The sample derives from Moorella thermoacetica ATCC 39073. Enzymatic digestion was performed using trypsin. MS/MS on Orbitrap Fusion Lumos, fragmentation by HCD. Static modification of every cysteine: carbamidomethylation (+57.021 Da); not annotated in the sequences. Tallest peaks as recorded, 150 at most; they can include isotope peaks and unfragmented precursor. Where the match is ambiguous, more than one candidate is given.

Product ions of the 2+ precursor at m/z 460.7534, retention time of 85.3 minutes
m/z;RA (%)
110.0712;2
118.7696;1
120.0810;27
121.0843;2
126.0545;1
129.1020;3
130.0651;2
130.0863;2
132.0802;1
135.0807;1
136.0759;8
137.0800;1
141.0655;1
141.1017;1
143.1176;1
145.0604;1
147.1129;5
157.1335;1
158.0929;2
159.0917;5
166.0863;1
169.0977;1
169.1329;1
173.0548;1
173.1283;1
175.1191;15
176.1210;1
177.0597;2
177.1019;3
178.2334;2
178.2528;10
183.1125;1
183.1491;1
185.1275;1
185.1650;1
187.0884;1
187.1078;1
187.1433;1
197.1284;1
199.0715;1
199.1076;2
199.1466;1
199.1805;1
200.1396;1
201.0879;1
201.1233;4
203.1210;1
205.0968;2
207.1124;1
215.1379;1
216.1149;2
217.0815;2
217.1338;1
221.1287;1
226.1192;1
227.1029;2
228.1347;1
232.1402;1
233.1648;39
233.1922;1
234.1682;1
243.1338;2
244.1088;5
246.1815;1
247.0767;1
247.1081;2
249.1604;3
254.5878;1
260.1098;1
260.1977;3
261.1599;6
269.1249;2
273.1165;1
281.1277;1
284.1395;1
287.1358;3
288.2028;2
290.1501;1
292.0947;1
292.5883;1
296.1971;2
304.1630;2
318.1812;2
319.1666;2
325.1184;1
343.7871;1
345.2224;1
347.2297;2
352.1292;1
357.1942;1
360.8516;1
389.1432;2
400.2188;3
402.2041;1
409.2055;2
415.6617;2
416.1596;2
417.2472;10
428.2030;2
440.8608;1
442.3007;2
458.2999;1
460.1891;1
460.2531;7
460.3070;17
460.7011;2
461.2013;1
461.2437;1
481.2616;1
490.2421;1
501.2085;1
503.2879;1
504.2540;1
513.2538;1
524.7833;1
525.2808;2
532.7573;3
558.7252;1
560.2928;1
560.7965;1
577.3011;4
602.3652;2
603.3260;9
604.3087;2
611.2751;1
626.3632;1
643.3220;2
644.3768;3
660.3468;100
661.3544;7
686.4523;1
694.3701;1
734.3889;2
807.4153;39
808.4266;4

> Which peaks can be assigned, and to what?
175.1191 [y1 +R], 304.1630 [y2 +E], 417.2472 [y3 +L], 603.3260 [y4 +W], 660.3468 [y5 +G], 807.4153 [y6 +F], 261.1599 [b2 +LF], 318.1812 [b3 +G], 158.0929 [y1-NH3], 287.1358 [y2-NH3], 400.2188 [y3-NH3], 643.3220 [y5-NH3], 233.1648 [a2], 177.1019 [int. FG-CO], 205.0968 [int. FG], 215.1379 [int. LE-CO], 216.1149 [int. GW-CO], 243.1338 [int. LE], 244.1088 [int. GW], 357.1942 [int. GWL], 120.0810 [imm(F)], 159.0917 [imm(W)], 121.0843 [imm(F)+i], 176.1210 [y1+i], 234.1682 [a2+i], 661.3544 [y5+i]

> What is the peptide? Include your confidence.
LFGWLER
Probability correct: 99%

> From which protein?
Binding-protein-dependent transport systems inner membrane component (Moth_1974, Q2RH17), residues 237 to 243 (not unique: other genes encoding it, 1).

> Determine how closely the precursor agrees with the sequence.
The calculated value is m/z 460.7531, and the resulting error is +0.7 ppm.